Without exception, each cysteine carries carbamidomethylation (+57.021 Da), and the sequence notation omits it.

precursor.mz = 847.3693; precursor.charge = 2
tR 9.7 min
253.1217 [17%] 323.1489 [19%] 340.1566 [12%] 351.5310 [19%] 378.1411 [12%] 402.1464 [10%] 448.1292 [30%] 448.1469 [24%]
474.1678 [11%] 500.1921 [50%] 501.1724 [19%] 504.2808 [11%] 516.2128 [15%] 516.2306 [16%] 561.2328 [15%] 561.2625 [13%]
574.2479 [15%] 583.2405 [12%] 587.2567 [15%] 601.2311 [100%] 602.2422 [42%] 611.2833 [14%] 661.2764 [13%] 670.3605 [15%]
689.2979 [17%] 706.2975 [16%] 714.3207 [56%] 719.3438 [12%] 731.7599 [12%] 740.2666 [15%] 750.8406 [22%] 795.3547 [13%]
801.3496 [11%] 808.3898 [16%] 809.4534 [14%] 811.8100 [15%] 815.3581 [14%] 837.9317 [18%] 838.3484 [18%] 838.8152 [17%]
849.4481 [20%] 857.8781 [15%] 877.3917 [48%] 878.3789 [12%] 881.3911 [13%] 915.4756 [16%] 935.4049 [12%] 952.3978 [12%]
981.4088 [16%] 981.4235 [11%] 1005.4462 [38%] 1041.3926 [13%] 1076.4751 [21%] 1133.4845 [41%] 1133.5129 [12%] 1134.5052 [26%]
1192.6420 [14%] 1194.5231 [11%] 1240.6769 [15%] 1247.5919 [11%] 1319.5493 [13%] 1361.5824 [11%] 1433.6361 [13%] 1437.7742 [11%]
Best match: CTADLGAQYITCSPH
Confidence in the match: very strong, 99%
Other candidates: none close
Elemental formula: C70H108N20O25S2 | Calculated mass: 1692.7236 Da | Matched intensity: 35% | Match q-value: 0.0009 | Species: Mus musculus | Cleavage: one end was not made by the enzyme
Ion assignments: 340.1566: y3, 448.1469: b4, 500.1921: y4, 561.2328: b5, 583.2405: y5-H2O, 601.2311: y5, 689.2979: b7, 714.3207: y6, 838.3484: prec-H2O^2, 877.3917: y7, 1005.4462: y8, 1076.4751: y9, 1133.5129: y10, 1194.5231: b11

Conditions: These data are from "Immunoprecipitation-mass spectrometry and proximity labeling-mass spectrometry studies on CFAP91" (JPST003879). Organism(s): Mus musculus. Experimental condition: method: nanoLC-MS/MS, timsTOF Pro. Proteolysis: trypsin.